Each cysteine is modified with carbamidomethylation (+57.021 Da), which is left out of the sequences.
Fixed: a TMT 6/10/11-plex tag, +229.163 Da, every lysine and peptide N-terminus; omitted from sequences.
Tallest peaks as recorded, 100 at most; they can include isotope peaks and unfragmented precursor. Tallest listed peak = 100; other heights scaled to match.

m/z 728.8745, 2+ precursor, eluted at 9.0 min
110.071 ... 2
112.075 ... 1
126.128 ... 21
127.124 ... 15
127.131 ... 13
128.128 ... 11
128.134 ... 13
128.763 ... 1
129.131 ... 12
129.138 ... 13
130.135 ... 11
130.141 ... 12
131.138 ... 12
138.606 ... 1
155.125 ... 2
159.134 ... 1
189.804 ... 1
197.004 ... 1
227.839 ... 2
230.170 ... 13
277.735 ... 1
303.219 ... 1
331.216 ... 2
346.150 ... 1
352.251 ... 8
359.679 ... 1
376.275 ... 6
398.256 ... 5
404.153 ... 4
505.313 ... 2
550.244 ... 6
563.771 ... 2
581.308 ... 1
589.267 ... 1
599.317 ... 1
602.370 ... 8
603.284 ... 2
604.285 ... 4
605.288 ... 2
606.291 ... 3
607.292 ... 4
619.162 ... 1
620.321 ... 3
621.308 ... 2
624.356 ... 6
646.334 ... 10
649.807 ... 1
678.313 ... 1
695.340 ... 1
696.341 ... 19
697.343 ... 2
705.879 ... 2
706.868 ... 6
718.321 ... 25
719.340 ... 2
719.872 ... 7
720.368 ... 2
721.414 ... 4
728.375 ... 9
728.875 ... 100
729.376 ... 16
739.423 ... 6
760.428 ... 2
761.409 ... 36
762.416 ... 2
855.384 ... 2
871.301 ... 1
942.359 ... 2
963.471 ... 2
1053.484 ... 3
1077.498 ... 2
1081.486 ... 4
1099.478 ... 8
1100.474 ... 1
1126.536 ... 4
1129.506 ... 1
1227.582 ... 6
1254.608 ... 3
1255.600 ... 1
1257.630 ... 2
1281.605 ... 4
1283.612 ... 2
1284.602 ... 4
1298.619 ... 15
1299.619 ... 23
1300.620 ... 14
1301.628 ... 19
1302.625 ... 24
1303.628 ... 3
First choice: TYSDHPEK plus a sodium ion in place of a proton (+21.982 Da), site not determined
Confidence: 0.90
Taxon: Homo sapiens
Assignments: H immonium (110.07); reporter ion (126.13); reporter ion (127.12); reporter ion (127.13); reporter ion (128.13); reporter ion (128.13); reporter ion (129.13); reporter ion (129.14); reporter ion (130.14); reporter ion (130.14); reporter ion (131.14); cleaved tag (230.17); a1 (303.22); b1 (331.22); y1 (376.28); y2 (505.31); y7(2+) (563.77); b3 (581.31); y3 (602.37); b4 (718.32); precursor-H2O(2+) (719.87); precursor-H2O(2+)+i (720.37); y4-H2O (721.41); precursor(2+) (728.88); precursor(2+)+i (729.38); y4 (739.42); b5 (855.38); y6 (963.47); a7 (1053.48); b7 (1081.49); y7 (1126.54)

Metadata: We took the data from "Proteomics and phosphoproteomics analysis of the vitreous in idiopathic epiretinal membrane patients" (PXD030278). Sample organism: Homo sapiens. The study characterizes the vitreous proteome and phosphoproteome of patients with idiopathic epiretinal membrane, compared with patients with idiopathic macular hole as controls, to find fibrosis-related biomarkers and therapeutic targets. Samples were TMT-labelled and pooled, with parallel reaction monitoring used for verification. Proteins were digested with trypsin. Setup: Orbitrap Exploris 480, HCD.